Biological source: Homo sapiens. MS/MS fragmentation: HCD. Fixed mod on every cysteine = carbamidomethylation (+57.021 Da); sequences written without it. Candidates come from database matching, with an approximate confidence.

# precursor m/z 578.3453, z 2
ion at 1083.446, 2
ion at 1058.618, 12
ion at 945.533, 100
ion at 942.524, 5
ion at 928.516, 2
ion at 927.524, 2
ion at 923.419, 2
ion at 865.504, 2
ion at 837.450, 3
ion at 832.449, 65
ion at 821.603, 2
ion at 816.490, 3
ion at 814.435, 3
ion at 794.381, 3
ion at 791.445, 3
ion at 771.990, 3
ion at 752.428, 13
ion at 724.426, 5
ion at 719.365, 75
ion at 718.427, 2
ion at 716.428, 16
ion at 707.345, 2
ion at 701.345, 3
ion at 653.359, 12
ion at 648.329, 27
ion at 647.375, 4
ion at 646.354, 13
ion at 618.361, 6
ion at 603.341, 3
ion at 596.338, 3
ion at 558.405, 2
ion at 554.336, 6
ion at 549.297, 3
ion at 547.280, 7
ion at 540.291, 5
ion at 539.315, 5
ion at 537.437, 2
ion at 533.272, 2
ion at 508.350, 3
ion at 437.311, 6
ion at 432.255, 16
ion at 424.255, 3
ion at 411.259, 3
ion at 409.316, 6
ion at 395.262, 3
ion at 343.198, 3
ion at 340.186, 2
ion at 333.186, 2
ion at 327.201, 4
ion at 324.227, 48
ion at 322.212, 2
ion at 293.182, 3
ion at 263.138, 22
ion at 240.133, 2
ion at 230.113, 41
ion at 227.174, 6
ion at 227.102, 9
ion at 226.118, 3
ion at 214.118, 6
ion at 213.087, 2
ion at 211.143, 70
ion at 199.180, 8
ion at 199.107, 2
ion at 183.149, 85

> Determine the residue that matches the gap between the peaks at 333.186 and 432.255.
That is a gap of 99.069, so it matches valine (V) (residue mass 99.068).

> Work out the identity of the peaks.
[(945.53, "y9"), (183.15, "a2"), (719.37, "y7"), (211.14, "b2"), (832.45, "y8"), (324.23, "b3"), (648.33, "y6"), (432.26, "y4"), (1058.62, "y10"), (199.18, "int. IL-CO"), (547.28, "y5"), (409.32, "a4"), (437.31, "b4"), (227.17, "int. IL"), (724.43, "b7"), (508.35, "b5"), (814.44, "y8-H2O"), (927.52, "y9-H2O"), (333.19, "y3")]

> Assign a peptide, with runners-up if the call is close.
1) PILIATDVASR	0.90

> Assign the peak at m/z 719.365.
m/z 719.365 is labelled y7, which refers to the last 7 residues (ATDVASR), charge 1+.

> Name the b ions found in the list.
b2, b3, b4, b5 and b7.

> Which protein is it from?
Probable ATP-dependent RNA helicase DDX5 (DDX5, P17844), residues 393 to 403; it is shared, with other genes numbering 1.